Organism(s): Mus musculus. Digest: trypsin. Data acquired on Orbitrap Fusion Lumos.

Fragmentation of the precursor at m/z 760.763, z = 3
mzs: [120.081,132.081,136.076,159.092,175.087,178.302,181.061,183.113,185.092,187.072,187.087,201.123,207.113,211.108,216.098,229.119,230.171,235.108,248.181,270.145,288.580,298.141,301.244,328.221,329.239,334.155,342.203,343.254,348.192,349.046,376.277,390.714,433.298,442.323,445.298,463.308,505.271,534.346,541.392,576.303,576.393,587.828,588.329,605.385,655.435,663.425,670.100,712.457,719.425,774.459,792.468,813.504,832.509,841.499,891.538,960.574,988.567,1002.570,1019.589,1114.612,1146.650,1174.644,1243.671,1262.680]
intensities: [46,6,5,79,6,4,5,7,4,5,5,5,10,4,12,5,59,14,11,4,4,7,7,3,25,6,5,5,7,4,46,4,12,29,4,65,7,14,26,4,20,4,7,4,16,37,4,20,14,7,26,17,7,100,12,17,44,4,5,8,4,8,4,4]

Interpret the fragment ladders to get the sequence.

Given a precursor m/z of 760.763 and a charge of 3+, the neutral mass equals 2279.267 Da.

y fragments, read from the C-terminus, starting with one water and one proton (19.018):
y1 376.277: +357.259 = K(+229.16)
y2 463.308: +87.031 = S
y3 576.393: +113.085 = L/I
y4 663.425: +87.032 = S
y5 792.468: +129.043 = E
y6 891.538: +99.070 = V
y7 1019.589: +128.051 = Q
What is left from the last y ion to MH+: 1260.69 = residues not identified by this step

The b-ion series, read from the N-terminus, with a start of 1.007 (one proton):
b1 329.239: +328.232 = V with the terminal +229.16
b2 442.323: +113.084 = L/I
b3 541.392: +99.069 = V
b4 655.435: +114.043 = N
b5 712.457: +57.022 = G
b6 841.499: +129.042 = E
b7 988.567: +147.068 = F
b8 1174.644: +186.077 = W

b 1174.644 plus y 1019.589 differs from the neutral mass plus two protons by 87.05 = S

The assignment is (tmt)-VLVNGEFWSQVESLSK(tmt), and calculation gives its mass as 2279.257 Da. The steps do not tell L from I, so the letters chosen there are not shown by the ladders.

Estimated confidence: secure, 99%
What each peak is: 120.08 is Imm-F | 159.09 is Imm-W | 183.11 is int(SL-H2O) | 187.07 is int(GE) | 201.12 is int(SL) | 211.11 is int(VE-H2O) | 216.10 is int(SQ) | 229.12 is int(VE) | 230.17 is intact tag | 301.24 is a1 | 329.24 is b1 | 334.16 is int(FW) | 376.28 is y1 | 442.32 is b2 | 445.30 is y2-H2O | 463.31 is y2 | 541.39 is b3 | 576.39 is y3 | 655.44 is b4 | 663.43 is y4 | 712.46 is b5 | 774.46 is y5-H2O | 792.47 is y5 | 813.50 is a6 | 841.50 is b6 | 891.54 is y6 | 960.57 is a7 | 988.57 is b7 | 1002.57 is y7-NH3 | 1019.59 is y7 | 1146.65 is a8 | 1174.64 is b8 | 1243.67 is b9-H2O